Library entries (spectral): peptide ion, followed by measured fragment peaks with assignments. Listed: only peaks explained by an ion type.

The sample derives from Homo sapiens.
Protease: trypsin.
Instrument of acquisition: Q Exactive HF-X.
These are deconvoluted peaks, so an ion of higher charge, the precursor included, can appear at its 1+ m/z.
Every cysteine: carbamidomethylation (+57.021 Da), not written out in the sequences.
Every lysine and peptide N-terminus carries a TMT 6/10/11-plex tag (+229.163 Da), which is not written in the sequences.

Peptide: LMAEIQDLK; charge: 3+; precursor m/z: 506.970
101.071|11 <Q immonium>
102.055|8 <E immonium>
104.053|2 <M immonium>
201.088|2 <internal-AE>
216.099|1 <internal-QD-CO>
230.171|35 <cleaved tag>
242.151|3 <internal-IQ>
244.094|5 <internal-QD>
245.185|1 <y2(2+)>
315.260|8 <a1>
343.255|26 <b1>
357.178|1 <internal-IQD>
359.250|1 <y1-NH3>
376.277|63 <y1>
446.301|4 <a2>
474.296|35 <b2>
489.361|39 <y2>
517.339|7 <a3>
545.334|47 <b3>
586.379|1 <y3-H2O>
604.389|36 <y3>
646.382|24 <a4>
674.377|100 <b4>
714.437|10 <y4-H2O>
715.421|12 <y4-NH3>
732.448|8 <y4>
759.467|3 <a5>
787.462|8 <b5>
1030.547|2 <b7>
Match probability: 99%

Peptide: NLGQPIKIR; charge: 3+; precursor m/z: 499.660
101.071|7 <Q immonium>
112.087|4 <R-NH3 immonium>
175.119|22 <y1>
230.171|51 <cleaved tag>
288.203|3 <y2>
316.219|3 <a1>
344.214|14 <b1>
429.304|3 <a2>
457.298|10 <b2>
493.987|4 <p-NH3(3+)>
514.320|11 <b3>
605.391|8 <b7(2+)>
614.383|4 <a4>
628.437|3 <y3-NH3>
642.380|15 <b4>
645.462|2 <y3>
838.573|7 <y5-NH3>
855.598|18 <y5>
1040.682|3 <y7>
1153.767|7 <y8>
1496.971|100 <p>
Match probability: 99%

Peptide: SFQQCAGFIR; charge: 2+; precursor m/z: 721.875
101.071|7 <Q immonium>
112.087|5 <R-NH3 immonium>
120.081|35 <F immonium>
133.043|6 <C(cam) immonium>
158.093|10 <y1-NH3>
175.119|56 <y1>
230.171|100 <cleaved tag>
271.177|9 <y2-NH3>
276.135|5 <internal-AGF>
288.204|4 <y2>
289.097|5 <internal-CAG>
289.208|11 <a1>
317.203|20 <b1>
436.277|6 <a2>
464.272|12 <b2>
492.294|4 <y4>
563.332|9 <y5>
592.330|16 <b3>
851.422|11 <y7>
880.421|12 <b5>
951.458|5 <b6>
979.481|6 <y8>
1008.480|20 <b7>
1126.550|17 <y9>
1155.550|8 <b8>
1442.745|83 <p>
Match probability: 99%